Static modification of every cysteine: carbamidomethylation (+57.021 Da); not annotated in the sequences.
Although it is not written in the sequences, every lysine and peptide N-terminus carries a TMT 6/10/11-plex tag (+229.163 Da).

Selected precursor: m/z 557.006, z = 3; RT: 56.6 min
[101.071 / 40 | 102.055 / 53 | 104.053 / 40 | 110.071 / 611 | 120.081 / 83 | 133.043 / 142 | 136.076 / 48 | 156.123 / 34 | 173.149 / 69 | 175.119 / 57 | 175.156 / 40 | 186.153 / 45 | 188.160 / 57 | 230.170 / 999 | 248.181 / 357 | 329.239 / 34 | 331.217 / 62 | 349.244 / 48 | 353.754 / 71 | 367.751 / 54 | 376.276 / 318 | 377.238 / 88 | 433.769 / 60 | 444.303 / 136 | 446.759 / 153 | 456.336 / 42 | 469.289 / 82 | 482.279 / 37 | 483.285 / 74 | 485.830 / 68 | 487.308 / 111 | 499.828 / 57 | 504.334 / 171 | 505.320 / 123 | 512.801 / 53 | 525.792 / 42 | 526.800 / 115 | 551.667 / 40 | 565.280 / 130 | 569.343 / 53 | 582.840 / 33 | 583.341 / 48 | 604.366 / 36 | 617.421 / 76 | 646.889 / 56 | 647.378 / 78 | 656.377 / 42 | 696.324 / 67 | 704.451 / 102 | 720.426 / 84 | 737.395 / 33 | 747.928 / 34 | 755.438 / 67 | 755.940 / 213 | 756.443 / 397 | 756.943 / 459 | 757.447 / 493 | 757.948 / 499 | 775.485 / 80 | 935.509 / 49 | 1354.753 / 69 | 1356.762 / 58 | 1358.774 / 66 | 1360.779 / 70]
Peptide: FKCASLQK [0.99]
Modifications: only the fixed ones; Calculated mass: 1668.0001 Da; Explained intensity: 34%; Bonds covered: 7 of 7; Source protein: Albumin (ALB, P49822); Protein positions: 222-229
Peak assignments:
230.170,intact tag
376.276,y1
504.334,y2
133.043,C(cam) immonium
526.800,b5^2
487.308,y2-17
704.451,y4
377.238,b1
120.081,F immonium
775.485,y5
647.378,b7^2
617.421,y3
483.285,b4^2
646.889,y7^2
367.751,b2^2
935.509,y6
583.341,b6^2
349.244,a1
101.071,Q immonium

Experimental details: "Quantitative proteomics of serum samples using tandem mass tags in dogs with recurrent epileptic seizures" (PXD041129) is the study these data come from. The biological material was derived from Canis lupus. The sample: material: serum. For digestion, trypsin was used. Instrument | Q Exactive.